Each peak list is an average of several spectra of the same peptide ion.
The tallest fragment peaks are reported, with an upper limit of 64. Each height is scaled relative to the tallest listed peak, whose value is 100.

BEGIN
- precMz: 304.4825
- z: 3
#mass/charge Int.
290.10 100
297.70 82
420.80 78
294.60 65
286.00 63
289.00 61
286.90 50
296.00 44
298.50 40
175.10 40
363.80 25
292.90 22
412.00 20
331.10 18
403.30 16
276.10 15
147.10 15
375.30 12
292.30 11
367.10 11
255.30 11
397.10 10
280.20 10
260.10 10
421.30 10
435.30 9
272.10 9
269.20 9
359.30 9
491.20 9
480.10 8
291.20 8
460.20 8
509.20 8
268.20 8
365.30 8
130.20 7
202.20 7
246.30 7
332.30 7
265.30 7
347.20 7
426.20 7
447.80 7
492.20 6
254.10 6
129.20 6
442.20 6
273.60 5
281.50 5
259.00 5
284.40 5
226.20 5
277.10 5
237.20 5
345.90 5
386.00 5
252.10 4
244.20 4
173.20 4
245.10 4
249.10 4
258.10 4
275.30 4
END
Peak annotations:
175.10	y1
255.30	b5^2+
272.10	y2-H2O
290.10	y2
363.80	y6^2+
403.30	y3
420.80	y7^2+
460.20	y4
509.20	b5
Proposed peptide: ANHEGIDR, 99%
Chemical formula: C36H58N14O14
Organism: Schizosaccharomyces pombe
Order not shown by the fragments: H3-E4

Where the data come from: The sample comes from Schizosaccharomyces pombe. The peptide ions were fragmented by CID. Fragment m/z values are accurate only to about 0.5.